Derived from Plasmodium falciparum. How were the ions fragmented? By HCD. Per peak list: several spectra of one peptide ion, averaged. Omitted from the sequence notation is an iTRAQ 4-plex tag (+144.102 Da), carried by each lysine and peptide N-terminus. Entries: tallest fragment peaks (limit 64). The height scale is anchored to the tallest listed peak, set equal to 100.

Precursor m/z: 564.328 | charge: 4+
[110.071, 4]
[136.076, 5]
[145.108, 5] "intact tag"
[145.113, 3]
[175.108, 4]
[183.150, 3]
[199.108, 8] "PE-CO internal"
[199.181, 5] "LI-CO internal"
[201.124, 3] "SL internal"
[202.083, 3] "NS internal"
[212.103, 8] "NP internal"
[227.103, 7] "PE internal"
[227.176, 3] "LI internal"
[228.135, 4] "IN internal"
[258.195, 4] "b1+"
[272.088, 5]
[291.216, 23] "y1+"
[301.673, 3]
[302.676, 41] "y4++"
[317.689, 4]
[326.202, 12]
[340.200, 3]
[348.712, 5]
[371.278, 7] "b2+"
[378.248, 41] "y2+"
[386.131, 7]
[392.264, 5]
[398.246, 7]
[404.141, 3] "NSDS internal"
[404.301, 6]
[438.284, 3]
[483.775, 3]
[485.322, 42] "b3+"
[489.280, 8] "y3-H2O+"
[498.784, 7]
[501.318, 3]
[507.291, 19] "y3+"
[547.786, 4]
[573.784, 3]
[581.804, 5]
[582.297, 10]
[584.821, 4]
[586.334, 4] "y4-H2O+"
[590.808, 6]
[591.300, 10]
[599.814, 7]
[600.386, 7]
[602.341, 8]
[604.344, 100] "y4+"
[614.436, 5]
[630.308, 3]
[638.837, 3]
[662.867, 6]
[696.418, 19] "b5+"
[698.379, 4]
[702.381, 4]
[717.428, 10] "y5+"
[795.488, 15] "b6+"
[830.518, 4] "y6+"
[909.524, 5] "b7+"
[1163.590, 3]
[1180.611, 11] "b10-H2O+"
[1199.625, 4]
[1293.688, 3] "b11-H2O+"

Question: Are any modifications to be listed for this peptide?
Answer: The answer is no.

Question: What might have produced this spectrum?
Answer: LINPNVNSDSLIIIPESK (prob. 0.99)